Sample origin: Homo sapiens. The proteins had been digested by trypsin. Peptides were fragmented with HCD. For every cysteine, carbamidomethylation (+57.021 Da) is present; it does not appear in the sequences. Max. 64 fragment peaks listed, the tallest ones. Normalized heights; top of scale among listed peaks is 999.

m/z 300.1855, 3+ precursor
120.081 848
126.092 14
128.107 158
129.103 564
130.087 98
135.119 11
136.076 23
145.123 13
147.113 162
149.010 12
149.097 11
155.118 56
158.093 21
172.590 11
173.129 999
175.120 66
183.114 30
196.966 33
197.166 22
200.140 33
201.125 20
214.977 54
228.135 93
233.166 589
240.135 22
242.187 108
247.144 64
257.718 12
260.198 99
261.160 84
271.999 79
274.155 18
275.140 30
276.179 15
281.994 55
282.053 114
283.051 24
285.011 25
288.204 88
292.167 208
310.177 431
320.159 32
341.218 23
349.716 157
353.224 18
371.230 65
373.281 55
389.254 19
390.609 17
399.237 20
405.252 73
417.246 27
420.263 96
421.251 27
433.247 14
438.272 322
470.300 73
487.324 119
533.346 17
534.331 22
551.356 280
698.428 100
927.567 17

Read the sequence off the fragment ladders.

Precursor neutral mass is 897.535 Da (m/z 300.1855, charge state 3+).

Stepping through the y ions from the C-terminus, beginning from water plus a proton (19.018):
y1 147.113: +128.095 = K
y2 310.177: +163.064 = Y
y3 438.272: +128.095 = K
y4 551.356: +113.084 = L/I
y5 698.428: +147.072 = F
The last y ion falls 200.11 short of MH+, which corresponds to a gap, perhaps L/I + S, or T + V

What the steps support is <200.11>FLKYK; they leave the rest open. Leu and Ile weigh the same, so both are written L.

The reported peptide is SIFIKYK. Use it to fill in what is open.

SI weighs 200.116, for the gap of 200.11.
Total: 897.532 Da calculated, 897.535 Da from the precursor.

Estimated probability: 0.99
Assignments: 120.081 imm. F, 129.103 y1-H2O, 130.087 y1-NH3, 136.076 imm. Y, 147.113 y1, 173.129 a2, 183.114 b2-H2O, 201.125 b2, 233.166 int IF-CO, 242.187 int IK, 261.160 int IF, 276.179 y4++, 292.167 y2-H2O, 310.177 y2, 349.716 y5++, 389.254 int FIK, 405.252 int IKY, 420.263 y3-H2O, 421.251 y3-NH3, 438.272 y3, 533.346 y4-H2O, 534.331 y4-NH3, 551.356 y4, 698.428 y5